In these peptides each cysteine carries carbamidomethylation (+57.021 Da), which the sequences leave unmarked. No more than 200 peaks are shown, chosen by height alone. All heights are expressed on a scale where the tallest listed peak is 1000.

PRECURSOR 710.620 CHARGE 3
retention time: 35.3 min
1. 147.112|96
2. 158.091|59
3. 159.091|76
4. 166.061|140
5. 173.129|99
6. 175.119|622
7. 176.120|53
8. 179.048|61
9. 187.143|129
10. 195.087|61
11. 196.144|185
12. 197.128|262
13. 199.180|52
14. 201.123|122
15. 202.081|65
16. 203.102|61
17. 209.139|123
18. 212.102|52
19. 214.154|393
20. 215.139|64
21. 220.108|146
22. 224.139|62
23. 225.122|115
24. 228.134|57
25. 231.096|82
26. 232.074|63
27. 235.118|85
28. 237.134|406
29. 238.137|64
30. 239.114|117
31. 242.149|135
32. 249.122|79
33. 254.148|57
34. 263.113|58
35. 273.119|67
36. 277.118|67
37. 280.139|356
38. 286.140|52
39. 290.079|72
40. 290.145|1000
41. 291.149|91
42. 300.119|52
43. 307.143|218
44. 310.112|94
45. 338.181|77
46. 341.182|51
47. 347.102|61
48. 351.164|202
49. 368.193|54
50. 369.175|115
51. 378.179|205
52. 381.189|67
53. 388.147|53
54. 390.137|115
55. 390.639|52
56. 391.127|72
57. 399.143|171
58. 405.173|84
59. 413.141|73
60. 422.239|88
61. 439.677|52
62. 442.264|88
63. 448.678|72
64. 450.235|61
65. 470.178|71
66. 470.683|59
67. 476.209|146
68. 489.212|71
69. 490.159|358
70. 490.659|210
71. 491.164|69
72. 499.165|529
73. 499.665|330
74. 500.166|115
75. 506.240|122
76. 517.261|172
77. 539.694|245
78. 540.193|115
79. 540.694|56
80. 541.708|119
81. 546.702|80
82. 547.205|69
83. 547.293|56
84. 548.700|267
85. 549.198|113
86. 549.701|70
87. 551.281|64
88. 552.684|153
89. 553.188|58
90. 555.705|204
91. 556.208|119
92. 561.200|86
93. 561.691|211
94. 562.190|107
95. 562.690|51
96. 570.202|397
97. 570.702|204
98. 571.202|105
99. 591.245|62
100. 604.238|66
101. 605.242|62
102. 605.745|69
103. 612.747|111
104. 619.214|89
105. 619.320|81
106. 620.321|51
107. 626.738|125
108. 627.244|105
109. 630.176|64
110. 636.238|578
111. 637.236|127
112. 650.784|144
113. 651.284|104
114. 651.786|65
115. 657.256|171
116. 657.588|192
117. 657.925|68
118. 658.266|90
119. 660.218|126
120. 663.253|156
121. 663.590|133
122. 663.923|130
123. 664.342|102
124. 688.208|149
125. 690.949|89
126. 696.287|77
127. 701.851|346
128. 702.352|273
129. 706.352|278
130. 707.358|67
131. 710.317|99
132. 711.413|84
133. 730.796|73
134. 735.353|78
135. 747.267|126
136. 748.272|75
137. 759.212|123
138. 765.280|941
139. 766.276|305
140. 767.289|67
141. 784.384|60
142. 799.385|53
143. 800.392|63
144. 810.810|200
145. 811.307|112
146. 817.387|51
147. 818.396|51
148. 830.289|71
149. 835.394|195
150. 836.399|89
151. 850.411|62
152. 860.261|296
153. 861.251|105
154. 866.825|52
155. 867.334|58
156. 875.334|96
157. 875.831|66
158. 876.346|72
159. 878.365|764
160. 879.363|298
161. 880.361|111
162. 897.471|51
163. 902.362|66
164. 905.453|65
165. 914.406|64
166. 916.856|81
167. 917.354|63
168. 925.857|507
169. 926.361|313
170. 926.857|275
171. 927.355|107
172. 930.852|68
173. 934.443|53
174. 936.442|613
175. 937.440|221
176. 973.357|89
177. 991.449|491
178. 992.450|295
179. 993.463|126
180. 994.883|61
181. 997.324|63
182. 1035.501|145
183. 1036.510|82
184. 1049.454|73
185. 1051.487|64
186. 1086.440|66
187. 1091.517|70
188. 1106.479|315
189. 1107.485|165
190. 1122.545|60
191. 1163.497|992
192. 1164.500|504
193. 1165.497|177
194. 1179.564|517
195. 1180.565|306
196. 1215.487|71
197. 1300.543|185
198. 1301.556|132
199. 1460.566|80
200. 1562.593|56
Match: [+43.0058]-VHTECCHGDLLECADDR
Match probability: 0.85
Modifications: carbamylation on the N-terminus
Matched intensity: 43%
Backbone bonds with an ion: 15 of 16
Observed mass: 2128.838 Da
Order taken from the database: V1-H2
What each peak is:
* 175.119 = y1 +R
* 290.145 = y2 +D
* 405.173 = y3 +D
* 476.209 = y4 +A
* 636.238 = y5 +C
* 765.280 = y6 +E
* 878.365 = y7 +L
* 991.449 = y8 +L
* 1106.479 = y9 +D
* 1163.497 = y10 +G
* 1300.543 = y11 +H
* 650.784 = y11(2+)
* 730.796 = y12(2+) +C
* 810.810 = y13(2+) +C
* 875.334 = y14(2+) +E
* 925.857 = y15(2+) +T
* 280.139 = b2 +[+43.0058]-VH
* 381.189 = b3 +T
* 830.289 = b6 +ECC
* 570.202 = b9(2+) +HGD
* 626.738 = b10(2+) +L
* 158.091 = y1-17
* 273.119 = y2-17
* 388.147 = y3-17
* 619.214 = y5-17
* 310.112 = y5-17(2+)
* 747.267 = y6-18
* 866.825 = y14-17(2+)
* 916.856 = y15-18(2+)
* 561.200 = b9-18(2+)
* 195.087 = int HG
* 203.102 = int TE-28
* 231.096 = int TE
* 232.074 = int CA
* 239.114 = int HT
* 286.140 = int GDL
* 290.079 = int EC
* 347.102 = int CAD
* 391.127 = int TEC
* 176.120 = y1 M+1
* 291.149 = y2 M+1
* 570.702 = b9(2+) M+1
* 571.202 = b9(2+) M+2
* 627.244 = b10(2+) M+1
* 637.236 = y5 M+1
* 651.284 = y11(2+) M+1
* 651.786 = y11(2+) M+2
* 748.272 = y6-18 M+1
* 811.307 = y13(2+) M+1
* 867.334 = y14-17(2+) M+1
* 875.831 = y14(2+) M+1
* 879.363 = y7 M+1
* 880.361 = y7 M+2
* 917.354 = y15-18(2+) M+1
* 926.361 = y15(2+) M+1
* 926.857 = y15(2+) M+2
* 927.355 = y15(2+) M+3
* 992.450 = y8 M+1
* 1107.485 = y9 M+1
* 1164.500 = y10 M+1
* 1165.497 = y10 M+2
* 1301.556 = y11 M+1

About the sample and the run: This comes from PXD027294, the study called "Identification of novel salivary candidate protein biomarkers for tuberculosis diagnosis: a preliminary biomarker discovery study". Derived from Homo sapiens. Sample details: material: saliva. Proteins were cut into peptides with trypsin. Measured on Q Exactive (HCD).